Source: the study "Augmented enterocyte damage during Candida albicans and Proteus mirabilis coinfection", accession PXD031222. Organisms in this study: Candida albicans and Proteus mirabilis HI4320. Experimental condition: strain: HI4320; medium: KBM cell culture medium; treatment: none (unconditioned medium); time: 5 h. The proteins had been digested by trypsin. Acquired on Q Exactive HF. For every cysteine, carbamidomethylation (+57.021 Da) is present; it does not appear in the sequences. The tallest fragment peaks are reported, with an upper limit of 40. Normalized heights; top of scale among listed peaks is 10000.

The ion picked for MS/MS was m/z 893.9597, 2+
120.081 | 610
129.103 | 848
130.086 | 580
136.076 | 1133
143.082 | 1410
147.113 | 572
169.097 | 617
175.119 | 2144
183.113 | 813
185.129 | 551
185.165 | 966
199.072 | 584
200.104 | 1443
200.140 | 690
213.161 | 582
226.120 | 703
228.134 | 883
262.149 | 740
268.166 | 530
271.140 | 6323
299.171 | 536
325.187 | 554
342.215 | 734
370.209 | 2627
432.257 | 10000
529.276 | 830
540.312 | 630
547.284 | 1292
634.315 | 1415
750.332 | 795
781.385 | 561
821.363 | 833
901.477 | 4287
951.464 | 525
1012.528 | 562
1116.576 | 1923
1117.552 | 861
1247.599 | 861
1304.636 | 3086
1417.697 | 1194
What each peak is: 175.12 [y1] | 262.15 [y2] | 432.26 [y4] | 547.28 [y5] | 634.32 [y6] | 901.48 [y9] | 1116.58 [y11] | 1247.60 [y12] | 1304.64 [y13] | 1417.70 [y14] | 143.08 [b2] | 271.14 [b3] | 370.21 [b4] | 540.31 [b6] | 529.28 [y5-18] | 342.22 [a4] | 169.10 [int PA] | 185.17 [int VL-28] | 200.10 [int AQ] | 200.14 [int QV-28] | 213.16 [int VL] | 226.12 [int QP] | 228.13 [int QV] | 268.17 [int PAV] | 299.17 [int AQV]
Ranking:
* AAQVLGMSQPAVSN[Deamidated]AVSR: 0.99
Modifications: deamidation on N14
Elemental formula: C74H127N23O26S
Precursor error: +0.3 ppm
Matched intensity: 82%
Cleavages seen: 12 of 17
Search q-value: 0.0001
Protein: LysR-family transcriptional regulator (leuO, B4F123)
Location: 42-59
Stretches of unproven order: S8-Q9, P10-V12, A15-V16